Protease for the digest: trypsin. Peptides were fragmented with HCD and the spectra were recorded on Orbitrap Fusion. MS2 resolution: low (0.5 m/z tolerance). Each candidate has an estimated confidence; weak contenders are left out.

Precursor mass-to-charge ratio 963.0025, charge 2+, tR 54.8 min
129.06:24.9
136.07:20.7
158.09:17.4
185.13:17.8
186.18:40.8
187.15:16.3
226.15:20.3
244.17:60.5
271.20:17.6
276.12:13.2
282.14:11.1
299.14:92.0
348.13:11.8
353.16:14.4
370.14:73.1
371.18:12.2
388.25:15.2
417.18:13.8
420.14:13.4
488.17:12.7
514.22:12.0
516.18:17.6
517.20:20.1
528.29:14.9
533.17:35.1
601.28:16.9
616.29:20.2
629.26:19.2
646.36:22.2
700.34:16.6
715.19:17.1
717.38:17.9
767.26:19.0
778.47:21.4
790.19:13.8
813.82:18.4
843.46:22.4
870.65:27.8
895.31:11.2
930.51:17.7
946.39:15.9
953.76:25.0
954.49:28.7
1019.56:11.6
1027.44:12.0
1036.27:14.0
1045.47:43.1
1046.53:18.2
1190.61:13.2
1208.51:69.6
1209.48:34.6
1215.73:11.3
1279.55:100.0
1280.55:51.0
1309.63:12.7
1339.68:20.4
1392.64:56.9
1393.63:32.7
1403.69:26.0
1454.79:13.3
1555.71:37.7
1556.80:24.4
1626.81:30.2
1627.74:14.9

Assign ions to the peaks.
y2	244.17
y4	388.25
y5	517.20
y6	616.29
y7	715.19
y8	843.46
y10	1045.47
y11	1208.51
y12	1279.55
y13	1392.64
y14	1555.71
y14(2+)	778.47
y15	1626.81
y15(2+)	813.82
y16(2+)	870.65
b2	186.18
b3	299.14
b4	370.14
b5	533.17
b6	646.36
b7	717.38
b12	1309.63
y1-H2O	129.06
y2-H2O	226.15
y10-H2O	1027.44
y10-H2O(2+)	514.22
y11-H2O	1190.61
b3-NH3	282.14
b4-NH3	353.16
b5-NH3	516.18
b6-NH3	629.26
b7-NH3	700.34
a2	158.09
a3	271.20
prec-H2O(2+)	953.76
imm(Y)	136.07
b4 isotope	371.18
y10 isotope	1046.53
y11 isotope	1209.48
y12 isotope	1280.55
y13 isotope	1393.63
y14 isotope	1556.80
y15 isotope	1627.74

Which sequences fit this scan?
NALAYLAYSDKVVEGSPK (0.99)